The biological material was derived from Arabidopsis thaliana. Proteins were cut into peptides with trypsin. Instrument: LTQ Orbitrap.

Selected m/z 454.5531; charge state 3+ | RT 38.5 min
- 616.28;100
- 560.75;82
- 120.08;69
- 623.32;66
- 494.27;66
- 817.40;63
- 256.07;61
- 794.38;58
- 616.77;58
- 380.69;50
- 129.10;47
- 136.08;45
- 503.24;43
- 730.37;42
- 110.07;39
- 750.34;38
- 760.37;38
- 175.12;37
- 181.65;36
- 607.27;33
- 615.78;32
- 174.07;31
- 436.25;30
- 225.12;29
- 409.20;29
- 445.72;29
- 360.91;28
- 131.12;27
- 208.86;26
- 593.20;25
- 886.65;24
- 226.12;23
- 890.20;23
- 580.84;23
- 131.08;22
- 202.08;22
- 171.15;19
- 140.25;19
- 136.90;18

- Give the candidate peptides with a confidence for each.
  IQDSTGHEFATR - firm, 99%

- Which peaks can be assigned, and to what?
  110.07 = immonium H, 120.08 = immonium F, 175.12 = y1, 225.12 = b2-NH3, 380.69 = y6 2+, 409.20 = y7 2+, 494.27 = y4, 503.24 = y9 2+, 560.75 = y10 2+, 615.78 = y11-H2O 2+, 616.28 = y11-NH3 2+, 623.32 = y5, 760.37 = y6, 817.40 = y7

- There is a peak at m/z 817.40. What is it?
  m/z 817.40, ion y7, the last 7 residues (GHEFATR), charge 1+.

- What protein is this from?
  Small ribosomal subunit protein eS4z (RPS4A, Q93VH9), residues 210 to 221; number of other genes with the same peptide: 8.